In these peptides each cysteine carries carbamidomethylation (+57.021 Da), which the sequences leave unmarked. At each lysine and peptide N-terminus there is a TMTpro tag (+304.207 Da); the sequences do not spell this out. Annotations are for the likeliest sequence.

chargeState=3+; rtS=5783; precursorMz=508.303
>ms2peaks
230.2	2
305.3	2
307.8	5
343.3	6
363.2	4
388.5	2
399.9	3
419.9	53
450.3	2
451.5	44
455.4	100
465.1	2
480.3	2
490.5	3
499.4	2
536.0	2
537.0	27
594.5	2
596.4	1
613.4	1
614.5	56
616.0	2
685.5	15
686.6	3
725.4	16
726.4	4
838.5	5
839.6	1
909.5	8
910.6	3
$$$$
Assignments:
y1: 451.5
y2: 614.5
y2 2+: 307.8
y3: 685.5
y3 2+: 343.3
y4 2+: 399.9
b3: 594.5
b4: 725.4
b4 2+: 363.2
b5: 838.5
b5 2+: 419.9
b6: 909.5
b6 2+: 455.4
b7 2+: 537.0
y2-H2O: 596.4
y3 13C: 686.6
b4 13C: 726.4
b5 13C: 839.6
b6 13C: 910.6
Candidate: AFAMIAYK (99%)
PTMs: only the fixed ones | Formula: C60[13C]14H117N11[15N]4O16S | Protein: Poly(rC)-binding protein 3 (Pcbp3, P57722) | Organism: Mus musculus | Order not fixed by the main ion series: A1-A3

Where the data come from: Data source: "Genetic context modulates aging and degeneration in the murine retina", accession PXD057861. Taxonomy: Mus musculus. Protease used: trypsin. For these measurements the instrument was Orbitrap Eclipse and fragmentation was done by CID. Fragment m/z values are accurate only to about 0.5.